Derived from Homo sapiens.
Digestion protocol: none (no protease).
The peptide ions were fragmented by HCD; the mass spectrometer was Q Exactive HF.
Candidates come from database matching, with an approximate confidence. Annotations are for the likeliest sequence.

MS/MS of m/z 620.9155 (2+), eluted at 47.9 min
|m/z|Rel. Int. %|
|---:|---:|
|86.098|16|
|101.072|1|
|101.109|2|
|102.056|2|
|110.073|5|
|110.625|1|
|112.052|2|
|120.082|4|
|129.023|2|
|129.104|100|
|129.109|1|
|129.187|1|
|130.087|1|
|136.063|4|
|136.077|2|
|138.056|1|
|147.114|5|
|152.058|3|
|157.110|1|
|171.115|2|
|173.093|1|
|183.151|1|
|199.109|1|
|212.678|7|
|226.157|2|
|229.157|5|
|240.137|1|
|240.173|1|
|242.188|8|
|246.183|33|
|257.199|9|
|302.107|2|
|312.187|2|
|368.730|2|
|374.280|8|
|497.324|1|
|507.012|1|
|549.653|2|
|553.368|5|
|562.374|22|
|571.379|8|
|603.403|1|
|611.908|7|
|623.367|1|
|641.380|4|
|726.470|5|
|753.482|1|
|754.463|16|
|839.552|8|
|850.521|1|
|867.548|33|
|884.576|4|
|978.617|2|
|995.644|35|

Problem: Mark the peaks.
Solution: 246.183 -> y2, 374.280 -> y3, 497.324 -> b4, 641.380 -> b6, 754.463 -> b7, 867.548 -> b8, 995.644 -> b9, 562.374 -> b10 2+, 229.157 -> y2-NH3, 623.367 -> b6-H2O, 312.187 -> b6-H2O 2+, 368.730 -> b7-H2O 2+, 850.521 -> b8-NH3, 978.617 -> b9-NH3, 553.368 -> b10-H2O 2+, 726.470 -> a7, 839.552 -> a8, 611.908 -> parent-H2O 2+, 242.188 -> internal-LK, 257.199 -> internal-KK, 86.098 -> Imm-L/I, 101.072 -> Imm-Q, 101.109 -> Imm-K

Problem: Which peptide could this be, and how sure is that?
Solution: RLVQGSILKKV
Match confidence: near certain

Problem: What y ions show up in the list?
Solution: y2 and y3.

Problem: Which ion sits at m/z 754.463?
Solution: What appears at m/z 754.463 is b7, namely the first 7 residues (RLVQGSI), charge 1+.

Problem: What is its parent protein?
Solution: Proliferating cell nuclear antigen (PCNA, P12004), residues 5 to 15.

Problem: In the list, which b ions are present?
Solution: b4, b6, b7, b8, b9 and b10.